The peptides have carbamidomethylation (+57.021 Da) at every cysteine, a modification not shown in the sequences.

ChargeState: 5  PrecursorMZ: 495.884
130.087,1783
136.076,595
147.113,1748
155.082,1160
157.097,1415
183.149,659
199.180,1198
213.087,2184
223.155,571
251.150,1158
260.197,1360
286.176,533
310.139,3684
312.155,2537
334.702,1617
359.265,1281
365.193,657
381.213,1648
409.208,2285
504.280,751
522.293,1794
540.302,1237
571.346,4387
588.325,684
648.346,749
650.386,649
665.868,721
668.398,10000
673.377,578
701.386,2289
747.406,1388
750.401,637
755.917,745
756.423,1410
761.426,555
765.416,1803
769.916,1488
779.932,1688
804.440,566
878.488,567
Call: GVGPLKDHIYLHLNHLPPDVLK
ID confidence: good
Other contenders: none
Mods: none | Formula: C116H183N31O29 | Calculated mass: 2474.3798 Da | Bonds covered: 8 of 21 | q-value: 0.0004 | Precursor neutral mass: 2474.384 Da
Peak identities:
130.09 → y1-NH3
136.08 → Imm-Y
147.11 → y1
155.08 → int(GP)
157.10 → b2
213.09 → int(PD)
223.16 → int(HI-CO)
251.15 → int(HI)
260.20 → y2
286.18 → y5(2+)
310.14 → int(PPD)
312.16 → int(PDV)
334.70 → y6(2+)
359.27 → y3
365.19 → int(HLN)
409.21 → int(PPDV)
522.29 → int(PPDVL)
571.35 → y5
650.39 → y6-H2O
665.87 → b12(2+)
668.40 → y6
804.44 → b8

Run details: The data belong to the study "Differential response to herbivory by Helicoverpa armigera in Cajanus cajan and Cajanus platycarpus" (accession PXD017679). The sample was sourced from Cajanus cajan. Sample conditions: material: leaf. Proteolysis was carried out with trypsin. Recorded on Q Exactive HF.